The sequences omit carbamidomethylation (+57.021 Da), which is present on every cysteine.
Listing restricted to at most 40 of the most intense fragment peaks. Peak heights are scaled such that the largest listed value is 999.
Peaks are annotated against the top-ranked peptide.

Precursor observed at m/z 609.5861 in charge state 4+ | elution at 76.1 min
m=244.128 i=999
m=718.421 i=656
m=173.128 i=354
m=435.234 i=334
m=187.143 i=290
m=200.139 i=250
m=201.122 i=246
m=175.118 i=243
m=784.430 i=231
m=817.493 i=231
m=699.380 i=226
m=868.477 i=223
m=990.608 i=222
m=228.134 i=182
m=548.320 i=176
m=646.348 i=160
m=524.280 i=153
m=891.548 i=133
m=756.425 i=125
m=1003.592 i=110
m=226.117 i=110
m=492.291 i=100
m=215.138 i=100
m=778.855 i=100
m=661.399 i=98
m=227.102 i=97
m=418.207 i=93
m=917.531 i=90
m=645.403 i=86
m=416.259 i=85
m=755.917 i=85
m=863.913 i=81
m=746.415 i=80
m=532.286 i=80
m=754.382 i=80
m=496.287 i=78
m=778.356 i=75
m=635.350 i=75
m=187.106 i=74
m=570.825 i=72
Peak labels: [(175.118, "y1+ +R"), (435.234, "y3+ +PY"), (548.320, "y4+ +I"), (661.399, "y5+ +I"), (718.421, "y6+ +G"), (817.493, "y7+ +V"), (1003.592, "y9+ +SV"), (201.122, "b2+ +TV"), (418.207, "y3-NH3+"), (173.128, "a2+"), (226.117, "int. SGV-H2O"), (228.134, "int. GGL"), (244.128, "int. SGV")]
Possible identities:
#1 TVASSGVGGLYNGIGVSVVGIIPYR [highly likely, 90%]
Mods: none; Elemental formula: C110H179N29O33; Mass error: -2.8 ppm; Intensity explained: 53%; Backbone bonds with an ion: 8 of 24; Order not fixed by the main ion series: T1-V2, A3-V16, S17-V18, P23-Y24

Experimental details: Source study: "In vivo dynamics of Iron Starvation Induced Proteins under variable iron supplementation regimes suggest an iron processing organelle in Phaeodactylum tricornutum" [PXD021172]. Material from Phaeodactylum tricornutum was analysed. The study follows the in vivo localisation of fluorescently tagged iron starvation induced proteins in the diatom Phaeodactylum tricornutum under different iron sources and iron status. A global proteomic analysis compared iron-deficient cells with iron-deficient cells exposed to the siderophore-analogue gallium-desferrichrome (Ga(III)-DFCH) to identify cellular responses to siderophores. The sample: material: cells. Enzyme used for proteolysis: trypsin. Which instrument? Q Exactive Plus.